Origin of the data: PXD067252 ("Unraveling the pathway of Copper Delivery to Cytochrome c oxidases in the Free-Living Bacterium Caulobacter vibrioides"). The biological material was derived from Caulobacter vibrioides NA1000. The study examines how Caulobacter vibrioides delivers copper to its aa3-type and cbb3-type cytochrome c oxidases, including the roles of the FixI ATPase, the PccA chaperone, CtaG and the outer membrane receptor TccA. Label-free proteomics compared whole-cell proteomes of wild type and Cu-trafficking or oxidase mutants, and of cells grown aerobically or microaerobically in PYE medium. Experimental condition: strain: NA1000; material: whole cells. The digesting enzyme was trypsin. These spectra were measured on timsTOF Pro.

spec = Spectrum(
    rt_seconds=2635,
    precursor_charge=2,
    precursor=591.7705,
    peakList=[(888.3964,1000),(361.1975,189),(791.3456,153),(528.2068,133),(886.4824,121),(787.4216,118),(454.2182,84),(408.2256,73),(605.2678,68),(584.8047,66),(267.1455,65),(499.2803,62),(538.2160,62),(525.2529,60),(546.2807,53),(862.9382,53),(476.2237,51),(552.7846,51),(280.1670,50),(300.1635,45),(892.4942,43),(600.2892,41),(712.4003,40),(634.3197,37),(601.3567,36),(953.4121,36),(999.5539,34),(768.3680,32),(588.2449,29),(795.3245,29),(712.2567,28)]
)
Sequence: FFPWEDWR
Assignment confidence: 0.99
Could also be: none found
Modified residues: none | Chemical formula: C60H71N13O13 | Monoisotopic mass: 1181.5294 Da | Explained intensity: 57% | Bonds covered: 5 of 7 | Source protein: NrtR DNA-binding winged helix domain-containing protein (CCNA_01517, A0A0H3C851) | Protein positions: 143-150 | Species: Caulobacter vibrioides
Peak identities:
* 267.15 = a2
* 361.20 = y2
* 476.22 = y3
* 528.21 = internal-PWED
* 588.24 = y4-17
* 605.27 = y4
* 791.35 = y5
* 888.40 = y6